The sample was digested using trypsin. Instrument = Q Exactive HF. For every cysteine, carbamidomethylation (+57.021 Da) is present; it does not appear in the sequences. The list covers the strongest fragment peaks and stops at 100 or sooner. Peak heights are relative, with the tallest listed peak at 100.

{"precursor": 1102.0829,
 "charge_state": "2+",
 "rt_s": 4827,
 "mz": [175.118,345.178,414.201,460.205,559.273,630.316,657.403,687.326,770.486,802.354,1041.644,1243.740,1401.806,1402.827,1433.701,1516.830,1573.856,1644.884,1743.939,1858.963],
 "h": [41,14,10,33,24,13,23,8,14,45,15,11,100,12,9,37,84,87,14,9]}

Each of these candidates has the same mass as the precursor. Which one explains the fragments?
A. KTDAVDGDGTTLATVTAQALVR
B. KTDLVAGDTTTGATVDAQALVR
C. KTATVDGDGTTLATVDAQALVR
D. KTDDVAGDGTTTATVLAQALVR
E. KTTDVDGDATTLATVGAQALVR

D, i.e. KTDDVAGDGTTTATVLAQALVR. The matched b and y ions number 11 for A, 4 for B, 2 for C, 18 for D and 2 for E.

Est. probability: 0.99
Annotation: 175.118 -> y1, 657.403 -> y6, 770.486 -> y7, 1041.644 -> y10, 1243.740 -> y12, 1401.806 -> y14, 1516.830 -> y15, 1573.856 -> y16, 1644.884 -> y17, 1743.939 -> y18, 1858.963 -> y19, 345.178 -> b3, 460.205 -> b4, 559.273 -> b5, 630.316 -> b6, 687.326 -> b7, 802.354 -> b8, 1433.701 -> b15